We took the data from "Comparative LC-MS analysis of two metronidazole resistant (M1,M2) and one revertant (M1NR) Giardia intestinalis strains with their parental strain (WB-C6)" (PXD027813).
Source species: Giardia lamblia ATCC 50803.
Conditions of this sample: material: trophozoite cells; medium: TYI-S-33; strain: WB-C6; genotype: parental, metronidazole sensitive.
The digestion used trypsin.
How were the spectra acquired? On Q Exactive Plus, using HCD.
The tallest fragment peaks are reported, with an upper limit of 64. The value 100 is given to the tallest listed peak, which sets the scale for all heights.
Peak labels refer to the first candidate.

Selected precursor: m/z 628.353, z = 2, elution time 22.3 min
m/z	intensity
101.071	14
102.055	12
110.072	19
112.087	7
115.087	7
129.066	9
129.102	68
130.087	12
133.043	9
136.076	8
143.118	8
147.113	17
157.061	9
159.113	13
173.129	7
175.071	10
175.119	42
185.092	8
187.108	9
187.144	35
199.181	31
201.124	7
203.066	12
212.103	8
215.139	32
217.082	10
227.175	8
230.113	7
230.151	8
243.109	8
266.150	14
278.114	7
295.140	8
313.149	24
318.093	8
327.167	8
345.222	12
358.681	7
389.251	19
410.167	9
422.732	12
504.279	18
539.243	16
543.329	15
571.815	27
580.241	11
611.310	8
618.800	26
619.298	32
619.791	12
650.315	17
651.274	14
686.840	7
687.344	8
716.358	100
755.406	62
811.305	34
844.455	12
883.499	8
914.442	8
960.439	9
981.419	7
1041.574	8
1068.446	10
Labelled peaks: 175.119 [y1+ +R] | 543.329 [y5+] | 755.406 [y7+ +PD] | 883.499 [y8+ +K] | 1041.574 [y10+ +GT] | 571.815 [y11++ +T] | 215.139 [b2+ +IT] | 187.144 [a2+] | 112.087 [imm. R-NH3]
Candidate: ITGTKPDGTPIR - high, 99%
Elemental formula: C54H94N16O18 | Calculated mass: 1254.6932 Da | Protein match: PPi-type phosphoenolpyruvate carboxykinase lobe 2 domain-containing protein (GL50803_00101278, A8BEQ2) | Position in protein: 942-953 | Protein's organism: Giardia intestinalis | Measured neutral mass: 1254.691 Da | Stretches of unproven order: G3-T4, P6-D7, G8-I11